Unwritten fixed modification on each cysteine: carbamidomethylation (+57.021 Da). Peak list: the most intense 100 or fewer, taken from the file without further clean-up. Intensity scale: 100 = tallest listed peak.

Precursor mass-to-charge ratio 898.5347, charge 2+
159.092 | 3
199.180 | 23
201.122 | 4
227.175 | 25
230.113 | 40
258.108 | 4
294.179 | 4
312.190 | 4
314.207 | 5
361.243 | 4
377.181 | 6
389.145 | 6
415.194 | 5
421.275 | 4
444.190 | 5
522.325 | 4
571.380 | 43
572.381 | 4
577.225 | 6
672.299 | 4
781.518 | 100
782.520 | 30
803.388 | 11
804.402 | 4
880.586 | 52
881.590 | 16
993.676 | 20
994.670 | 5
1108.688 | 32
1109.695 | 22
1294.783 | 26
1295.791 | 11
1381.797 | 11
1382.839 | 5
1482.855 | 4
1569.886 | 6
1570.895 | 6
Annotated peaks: y7 = 781.518 | y8 = 880.586 | y5 = 571.380 | y10 = 1108.688 | y7 M+1 = 782.520 | y11 = 1294.783 | b2 = 227.175 | a2 = 199.180 | y10 M+1 = 1109.695 | y9 = 993.676 | y8 M+1 = 881.590 | b7 = 803.388 | y11 M+1 = 1295.791 | y12 = 1381.797 | y14 = 1569.886 | internal SWD = 389.145 | y14 M+1 = 1570.895 | internal WDI = 415.194 | b3 = 314.207 | y13 = 1482.855 | y5 M+1 = 572.381 | internal PLT-H2O = 294.179 | internal PLPLT = 522.325 | y3 = 361.243 | internal PLT = 312.190 | internal LS = 201.122 | W immonium = 159.092
Ranked matches:
- LLSTSWDIVPLPLTIK | almost certain, 99%
Mods: none; Monoisotopic mass: 1795.0495 Da; Precursor error: +3.0 ppm; Share of listed intensity explained: 85%; Backbone bonds with an ion: 10 of 15; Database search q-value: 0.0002; Stretches of unproven order: P10-L11, P12-L13, T14-K16

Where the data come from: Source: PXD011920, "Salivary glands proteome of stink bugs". The sample: material: salivary glands (mature females); extract: soluble protein, trypsin digest. Protease used: trypsin. Mass spectrometer used: Q Exactive Plus.